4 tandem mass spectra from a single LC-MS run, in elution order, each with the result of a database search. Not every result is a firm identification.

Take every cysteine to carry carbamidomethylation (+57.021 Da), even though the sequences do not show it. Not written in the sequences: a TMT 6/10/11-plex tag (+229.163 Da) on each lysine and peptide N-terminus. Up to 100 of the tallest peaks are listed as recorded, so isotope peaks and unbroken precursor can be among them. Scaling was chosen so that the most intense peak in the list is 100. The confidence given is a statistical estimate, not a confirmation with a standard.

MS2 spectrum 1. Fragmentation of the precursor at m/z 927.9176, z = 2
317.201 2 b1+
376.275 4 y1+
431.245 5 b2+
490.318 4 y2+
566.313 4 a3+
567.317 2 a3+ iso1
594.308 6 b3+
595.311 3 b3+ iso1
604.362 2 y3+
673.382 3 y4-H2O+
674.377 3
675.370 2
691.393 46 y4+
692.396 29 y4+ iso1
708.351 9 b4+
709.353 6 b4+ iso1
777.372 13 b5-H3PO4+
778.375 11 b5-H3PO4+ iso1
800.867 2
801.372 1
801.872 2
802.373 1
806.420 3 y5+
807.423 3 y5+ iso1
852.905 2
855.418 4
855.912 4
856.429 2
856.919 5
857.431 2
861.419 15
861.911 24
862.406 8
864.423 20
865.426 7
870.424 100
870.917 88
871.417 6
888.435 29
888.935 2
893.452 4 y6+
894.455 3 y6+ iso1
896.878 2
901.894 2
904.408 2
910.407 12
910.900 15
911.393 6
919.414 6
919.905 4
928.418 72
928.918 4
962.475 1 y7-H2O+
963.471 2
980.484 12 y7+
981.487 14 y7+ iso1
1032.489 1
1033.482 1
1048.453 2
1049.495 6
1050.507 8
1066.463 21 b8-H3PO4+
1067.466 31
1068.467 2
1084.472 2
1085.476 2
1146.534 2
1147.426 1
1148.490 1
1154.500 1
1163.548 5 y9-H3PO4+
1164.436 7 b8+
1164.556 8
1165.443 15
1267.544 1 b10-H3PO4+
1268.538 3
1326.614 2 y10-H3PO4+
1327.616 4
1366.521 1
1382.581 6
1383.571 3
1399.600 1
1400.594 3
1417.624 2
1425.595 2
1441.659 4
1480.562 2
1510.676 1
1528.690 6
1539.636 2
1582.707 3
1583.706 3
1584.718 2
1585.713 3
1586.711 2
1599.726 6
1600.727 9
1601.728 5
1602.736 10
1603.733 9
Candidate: SNYNS[+79.9663]SSDSNNK
Probability: 98%
Calculated monoisotopic mass: 1853.8198 Da
Explained intensity: 26%
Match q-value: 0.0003
Order not shown by the fragments: none

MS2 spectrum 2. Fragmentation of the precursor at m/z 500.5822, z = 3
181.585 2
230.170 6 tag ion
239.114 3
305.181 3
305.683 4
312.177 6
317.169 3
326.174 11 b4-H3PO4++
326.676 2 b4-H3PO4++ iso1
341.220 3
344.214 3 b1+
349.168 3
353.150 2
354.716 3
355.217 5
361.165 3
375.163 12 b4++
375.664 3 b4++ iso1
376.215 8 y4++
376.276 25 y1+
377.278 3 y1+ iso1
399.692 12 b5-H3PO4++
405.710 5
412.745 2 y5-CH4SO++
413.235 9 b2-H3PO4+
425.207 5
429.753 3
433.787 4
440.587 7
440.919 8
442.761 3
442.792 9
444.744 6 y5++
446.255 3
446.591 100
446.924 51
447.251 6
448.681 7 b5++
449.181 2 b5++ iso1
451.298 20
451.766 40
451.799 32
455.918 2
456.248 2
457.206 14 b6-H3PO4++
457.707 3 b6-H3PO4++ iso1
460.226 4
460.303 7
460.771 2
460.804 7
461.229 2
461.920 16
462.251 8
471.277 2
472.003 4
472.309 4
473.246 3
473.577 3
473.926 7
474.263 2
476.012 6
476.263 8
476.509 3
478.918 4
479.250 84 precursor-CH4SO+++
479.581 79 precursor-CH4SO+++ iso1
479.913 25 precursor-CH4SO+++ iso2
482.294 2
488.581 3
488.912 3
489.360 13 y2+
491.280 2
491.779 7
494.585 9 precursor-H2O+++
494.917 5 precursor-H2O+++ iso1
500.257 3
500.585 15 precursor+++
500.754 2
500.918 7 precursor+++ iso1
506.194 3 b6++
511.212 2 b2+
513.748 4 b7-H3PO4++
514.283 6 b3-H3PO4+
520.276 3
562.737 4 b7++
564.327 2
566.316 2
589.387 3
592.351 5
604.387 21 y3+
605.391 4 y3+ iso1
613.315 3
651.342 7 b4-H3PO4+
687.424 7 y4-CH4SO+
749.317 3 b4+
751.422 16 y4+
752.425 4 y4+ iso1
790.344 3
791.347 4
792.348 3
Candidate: NS[+79.9663]THM[+15.9949]DLK
Probability: 95%
Calculated monoisotopic mass: 1498.7257 Da
Explained intensity: 48%
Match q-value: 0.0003
Order not shown by the fragments: none

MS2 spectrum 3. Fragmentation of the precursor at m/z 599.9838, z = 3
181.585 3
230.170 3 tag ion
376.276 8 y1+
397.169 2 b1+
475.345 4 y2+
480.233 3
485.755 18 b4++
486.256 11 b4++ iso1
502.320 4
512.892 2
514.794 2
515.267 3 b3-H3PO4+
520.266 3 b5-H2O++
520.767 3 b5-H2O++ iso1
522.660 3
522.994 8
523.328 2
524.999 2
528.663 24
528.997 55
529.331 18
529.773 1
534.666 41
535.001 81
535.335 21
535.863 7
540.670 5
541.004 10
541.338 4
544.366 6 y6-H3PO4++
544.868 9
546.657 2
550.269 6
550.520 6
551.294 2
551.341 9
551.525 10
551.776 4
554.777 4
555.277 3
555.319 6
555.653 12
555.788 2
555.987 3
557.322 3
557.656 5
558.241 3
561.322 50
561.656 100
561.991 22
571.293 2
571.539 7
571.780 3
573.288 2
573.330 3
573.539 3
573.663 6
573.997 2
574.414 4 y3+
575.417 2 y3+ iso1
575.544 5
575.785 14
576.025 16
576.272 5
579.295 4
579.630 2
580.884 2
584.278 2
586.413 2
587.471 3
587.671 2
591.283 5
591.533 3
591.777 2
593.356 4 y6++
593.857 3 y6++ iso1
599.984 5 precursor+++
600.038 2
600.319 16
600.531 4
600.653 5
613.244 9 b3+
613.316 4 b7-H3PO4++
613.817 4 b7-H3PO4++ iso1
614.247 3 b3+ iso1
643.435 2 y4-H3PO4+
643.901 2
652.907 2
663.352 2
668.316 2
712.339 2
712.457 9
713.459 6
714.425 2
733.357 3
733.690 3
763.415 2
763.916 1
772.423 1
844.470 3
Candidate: S[+79.9663]TDKSS[+79.9663]VVK
Probability: 45%
Other candidates: S[+79.9663]TDKS[+79.9663]SVVK - 40%; something unlisted - 15%
The doubt is over which residue is modified.

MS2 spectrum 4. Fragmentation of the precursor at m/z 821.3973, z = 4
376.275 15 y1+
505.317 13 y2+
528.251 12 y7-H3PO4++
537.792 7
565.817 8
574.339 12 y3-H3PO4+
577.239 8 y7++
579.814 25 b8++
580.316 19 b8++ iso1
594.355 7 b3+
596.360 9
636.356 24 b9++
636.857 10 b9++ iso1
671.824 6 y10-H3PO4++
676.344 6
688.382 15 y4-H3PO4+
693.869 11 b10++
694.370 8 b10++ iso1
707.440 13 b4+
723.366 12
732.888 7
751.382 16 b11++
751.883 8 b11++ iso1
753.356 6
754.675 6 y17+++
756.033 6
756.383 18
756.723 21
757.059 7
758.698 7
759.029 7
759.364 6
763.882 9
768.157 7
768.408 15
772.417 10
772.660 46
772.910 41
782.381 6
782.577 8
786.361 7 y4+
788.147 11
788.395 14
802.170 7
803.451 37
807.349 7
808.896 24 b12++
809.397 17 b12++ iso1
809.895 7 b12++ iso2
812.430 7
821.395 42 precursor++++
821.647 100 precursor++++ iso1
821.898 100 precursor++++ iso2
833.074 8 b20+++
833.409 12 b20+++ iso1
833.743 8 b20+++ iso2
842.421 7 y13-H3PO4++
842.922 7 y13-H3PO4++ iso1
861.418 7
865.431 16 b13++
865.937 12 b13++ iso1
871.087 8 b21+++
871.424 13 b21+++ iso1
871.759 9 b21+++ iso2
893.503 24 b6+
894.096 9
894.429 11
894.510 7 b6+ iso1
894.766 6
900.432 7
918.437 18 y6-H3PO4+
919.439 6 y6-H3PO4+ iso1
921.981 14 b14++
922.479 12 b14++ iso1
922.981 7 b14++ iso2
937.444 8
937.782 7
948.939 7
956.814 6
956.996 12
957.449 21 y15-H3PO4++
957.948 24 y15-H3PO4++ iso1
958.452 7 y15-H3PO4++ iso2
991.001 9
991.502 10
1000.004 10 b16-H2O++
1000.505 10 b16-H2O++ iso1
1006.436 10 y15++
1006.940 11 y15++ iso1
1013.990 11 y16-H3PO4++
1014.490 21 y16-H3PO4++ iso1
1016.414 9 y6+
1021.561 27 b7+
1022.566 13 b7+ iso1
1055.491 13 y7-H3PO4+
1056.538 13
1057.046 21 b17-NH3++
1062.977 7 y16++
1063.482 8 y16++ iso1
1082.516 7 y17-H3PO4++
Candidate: HNIIGEQHLDDDLLSSIHDDNS[+79.9663]EK
Probability: 99%
Calculated monoisotopic mass: 3281.5607 Da
Explained intensity: 67%
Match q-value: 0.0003
Order not shown by the fragments: H1-I3, G5-E6, S15-I17

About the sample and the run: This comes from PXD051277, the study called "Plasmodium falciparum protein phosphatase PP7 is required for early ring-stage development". Sample species: Plasmodium falciparum 3D7. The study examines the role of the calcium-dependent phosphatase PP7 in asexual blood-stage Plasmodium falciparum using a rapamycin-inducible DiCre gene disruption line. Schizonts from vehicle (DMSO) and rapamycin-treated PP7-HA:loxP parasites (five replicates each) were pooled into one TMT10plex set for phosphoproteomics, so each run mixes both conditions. Experimental condition: strain: 3D7 DiCre PP7-HA:loxP; material: schizonts (saponin-lysed parasite pellet); medium: RPMI 1640 with Albumax II in human erythrocytes; extract: SMOAC phosphopeptide enrichment, basic reversed-phase fractionation; tmt channels: vehicle (DMSO) vs rapamycin-induced PP7 disruption, 5 each; fraction: fraction 4. Protein digestion was performed with trypsin. Precursors were fragmented using CID; instrument: Orbitrap Eclipse.